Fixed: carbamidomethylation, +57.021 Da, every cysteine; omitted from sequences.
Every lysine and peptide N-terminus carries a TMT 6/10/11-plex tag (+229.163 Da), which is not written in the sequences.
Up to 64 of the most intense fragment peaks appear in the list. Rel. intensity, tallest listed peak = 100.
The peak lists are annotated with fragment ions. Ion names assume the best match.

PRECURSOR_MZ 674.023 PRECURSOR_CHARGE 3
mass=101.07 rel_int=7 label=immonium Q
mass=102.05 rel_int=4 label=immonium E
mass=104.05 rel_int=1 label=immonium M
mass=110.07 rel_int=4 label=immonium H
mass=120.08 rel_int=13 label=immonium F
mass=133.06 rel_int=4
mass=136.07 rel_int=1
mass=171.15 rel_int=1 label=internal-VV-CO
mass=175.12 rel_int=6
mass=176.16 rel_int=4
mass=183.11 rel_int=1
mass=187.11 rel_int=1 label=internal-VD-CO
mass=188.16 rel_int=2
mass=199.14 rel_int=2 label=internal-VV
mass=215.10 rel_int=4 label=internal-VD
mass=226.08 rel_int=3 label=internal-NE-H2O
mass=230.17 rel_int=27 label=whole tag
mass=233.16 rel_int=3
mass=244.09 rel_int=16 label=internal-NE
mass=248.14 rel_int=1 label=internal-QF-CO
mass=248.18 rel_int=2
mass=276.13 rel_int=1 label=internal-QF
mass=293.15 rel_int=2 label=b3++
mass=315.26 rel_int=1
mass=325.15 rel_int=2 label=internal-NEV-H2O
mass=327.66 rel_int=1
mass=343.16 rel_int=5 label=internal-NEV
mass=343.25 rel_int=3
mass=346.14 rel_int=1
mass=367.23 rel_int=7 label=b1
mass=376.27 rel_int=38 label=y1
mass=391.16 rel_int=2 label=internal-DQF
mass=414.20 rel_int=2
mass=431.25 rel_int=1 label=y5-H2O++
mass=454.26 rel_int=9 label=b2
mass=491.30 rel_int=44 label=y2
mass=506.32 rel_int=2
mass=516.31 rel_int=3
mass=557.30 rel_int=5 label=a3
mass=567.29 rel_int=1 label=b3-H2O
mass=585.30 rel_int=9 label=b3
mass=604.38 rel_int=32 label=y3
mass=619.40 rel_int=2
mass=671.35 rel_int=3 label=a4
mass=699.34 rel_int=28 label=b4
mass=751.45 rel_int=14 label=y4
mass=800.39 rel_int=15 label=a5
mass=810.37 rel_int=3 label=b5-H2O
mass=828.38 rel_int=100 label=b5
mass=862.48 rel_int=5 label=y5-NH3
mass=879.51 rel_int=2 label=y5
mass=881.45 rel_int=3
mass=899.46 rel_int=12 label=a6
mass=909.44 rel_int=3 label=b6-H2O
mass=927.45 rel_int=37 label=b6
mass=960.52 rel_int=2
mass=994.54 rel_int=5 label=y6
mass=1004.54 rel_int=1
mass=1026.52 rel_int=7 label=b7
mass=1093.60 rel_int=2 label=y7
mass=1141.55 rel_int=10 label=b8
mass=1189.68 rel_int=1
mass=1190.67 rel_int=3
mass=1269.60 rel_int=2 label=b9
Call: HSMNEVVDQFIDK [99%]
Elemental formula: C83[13C]8H144N20[15N]2O27S
Calculated mass: 2019.0501 Da
Backbone bonds with an ion: 12 of 12
Neutral mass: 2019.047 Da
Order not shown by the fragments: none

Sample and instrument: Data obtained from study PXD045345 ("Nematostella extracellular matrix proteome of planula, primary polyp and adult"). Sample: Nematostella vectensis. Sample details: material: decellularized mesoglea (extracellular matrix). The protease here was trypsin. The instrument used was Q Exactive.